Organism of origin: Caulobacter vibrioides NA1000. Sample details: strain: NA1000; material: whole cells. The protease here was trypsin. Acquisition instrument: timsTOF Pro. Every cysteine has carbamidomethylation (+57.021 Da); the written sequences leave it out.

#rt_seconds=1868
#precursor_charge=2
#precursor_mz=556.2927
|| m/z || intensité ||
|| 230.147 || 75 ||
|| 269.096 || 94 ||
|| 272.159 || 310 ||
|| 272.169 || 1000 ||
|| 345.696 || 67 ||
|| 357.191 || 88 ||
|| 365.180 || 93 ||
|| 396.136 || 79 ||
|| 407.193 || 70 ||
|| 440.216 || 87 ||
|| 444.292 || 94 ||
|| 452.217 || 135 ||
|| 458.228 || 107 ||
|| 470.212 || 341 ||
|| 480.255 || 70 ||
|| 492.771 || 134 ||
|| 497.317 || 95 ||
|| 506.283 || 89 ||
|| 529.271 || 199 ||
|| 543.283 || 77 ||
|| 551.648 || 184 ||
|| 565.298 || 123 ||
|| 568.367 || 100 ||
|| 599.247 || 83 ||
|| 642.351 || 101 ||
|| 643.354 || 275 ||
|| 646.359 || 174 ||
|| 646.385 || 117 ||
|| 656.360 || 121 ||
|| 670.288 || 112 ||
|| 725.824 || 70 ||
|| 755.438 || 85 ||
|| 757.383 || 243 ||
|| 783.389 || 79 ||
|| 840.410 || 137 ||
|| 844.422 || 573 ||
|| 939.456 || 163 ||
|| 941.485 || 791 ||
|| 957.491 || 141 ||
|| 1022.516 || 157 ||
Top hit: GPLSDLAADPR 99%
Mass error: +3.5 ppm
Bonds covered: 7 of 10
Matched peaks:
mz,ion
272.17,y2
440.22,y4-18
452.22,b5-18
458.23,y4
529.27,y5
565.30,b6-18
642.35,y6
757.38,y7
840.41,b9
844.42,y8
957.49,y9